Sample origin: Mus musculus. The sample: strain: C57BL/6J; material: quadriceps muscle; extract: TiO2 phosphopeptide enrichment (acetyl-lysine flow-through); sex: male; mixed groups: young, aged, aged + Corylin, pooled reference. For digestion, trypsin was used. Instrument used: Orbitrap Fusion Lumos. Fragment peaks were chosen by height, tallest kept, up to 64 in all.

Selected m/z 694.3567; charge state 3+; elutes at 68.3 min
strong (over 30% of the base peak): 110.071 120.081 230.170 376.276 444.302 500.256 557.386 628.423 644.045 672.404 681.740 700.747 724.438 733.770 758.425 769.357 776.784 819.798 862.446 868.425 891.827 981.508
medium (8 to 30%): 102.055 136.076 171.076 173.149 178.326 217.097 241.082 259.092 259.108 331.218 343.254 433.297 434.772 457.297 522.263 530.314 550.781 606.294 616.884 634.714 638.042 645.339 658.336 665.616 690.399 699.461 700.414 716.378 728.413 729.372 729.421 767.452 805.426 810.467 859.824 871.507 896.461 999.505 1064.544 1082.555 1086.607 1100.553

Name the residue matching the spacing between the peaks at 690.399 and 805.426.
The peaks are 115.027 apart, matching aspartate (D) with residue mass 115.027.

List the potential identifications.
(tmt)-NIC(mmts)YVITHGDAK(tmt)DQ (almost certain, 98%)

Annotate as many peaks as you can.
110.07 (imm. H), 136.08 (imm. Y), 230.17 (tag ion), 457.30 (b2), 500.26 (y7^2), 550.78 (y8^2), 606.29 (b3), 690.40 (y4), 769.36 (b4), 805.43 (y5), 862.45 (y6), 868.43 (b5), 981.51 (b6), 999.51 (y7), 1064.54 (b7-H2O), 1082.56 (b7), 1100.55 (y8)

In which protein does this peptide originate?
Myosin regulatory light chain 11 (Myl11, P97457), residues 155 to 168; number of other genes with the same peptide: 1.